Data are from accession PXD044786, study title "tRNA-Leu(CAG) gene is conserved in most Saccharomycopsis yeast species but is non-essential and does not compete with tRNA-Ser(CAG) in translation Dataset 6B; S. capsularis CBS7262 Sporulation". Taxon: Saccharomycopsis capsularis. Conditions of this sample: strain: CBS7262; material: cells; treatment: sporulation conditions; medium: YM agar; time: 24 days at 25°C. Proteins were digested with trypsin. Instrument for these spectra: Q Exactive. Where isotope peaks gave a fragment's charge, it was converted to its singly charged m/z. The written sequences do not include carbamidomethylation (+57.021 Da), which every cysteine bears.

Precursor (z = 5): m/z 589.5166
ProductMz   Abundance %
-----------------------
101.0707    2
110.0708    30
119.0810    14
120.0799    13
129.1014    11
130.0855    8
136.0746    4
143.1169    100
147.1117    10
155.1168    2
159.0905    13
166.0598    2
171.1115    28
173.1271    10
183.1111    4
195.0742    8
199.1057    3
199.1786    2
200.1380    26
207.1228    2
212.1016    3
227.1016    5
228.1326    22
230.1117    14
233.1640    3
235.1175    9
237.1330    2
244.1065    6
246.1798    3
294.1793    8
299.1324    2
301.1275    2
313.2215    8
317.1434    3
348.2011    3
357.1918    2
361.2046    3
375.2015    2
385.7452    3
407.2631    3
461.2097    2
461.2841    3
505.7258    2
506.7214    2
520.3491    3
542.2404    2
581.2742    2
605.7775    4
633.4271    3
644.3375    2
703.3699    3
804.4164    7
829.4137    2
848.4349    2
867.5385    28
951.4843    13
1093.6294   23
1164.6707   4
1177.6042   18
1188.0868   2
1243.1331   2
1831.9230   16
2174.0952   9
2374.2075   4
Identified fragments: y1 (147.11), y2 (294.18), y3 (407.26), y4 (520.35), y5 (633.43), y6++ (385.75), y7 (867.54), y9 (1093.63), y10 (1164.67), y15 (1831.92), y16+++ (644.34), y18 (2174.10), y20 (2374.21), b2 (171.11), b3 (228.13), y1-H2O (129.10), y1-NH3 (130.09), y21-NH3++ (1243.13), a2 (143.12), a3 (200.14), int. PE-CO (199.11), int. PH-CO (207.12), int. TQ-H2O (212.10), int. PE (227.10), int. TQ (230.11), int. PH (235.12), int. VH (237.13), int. GW (244.11), int. TQS-H2O (299.13), int. HY (301.13), int. TQS (317.14), int. PHI (348.20), int. LGW (357.19), int. PEPH (461.21), int. PHIL (461.28), imm. Q (101.07), imm. H (110.07), imm. F (120.08), imm. Y (136.07), imm. W (159.09)
Leading candidate: GLGITQSLGWVHYETHAPEPHILLFK
P(correct): 0.99
Elemental formula: C139H207N35O36
Calculated mass: 2942.5443 Da
Precursor error: +0.8 ppm
Bond coverage: 15 of 25
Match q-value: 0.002
Neutral mass: 2942.547 Da
Stretches of unproven order: G1-L2, I4-Q6, S7-L8, G9-W10, H12-H16, P18-E19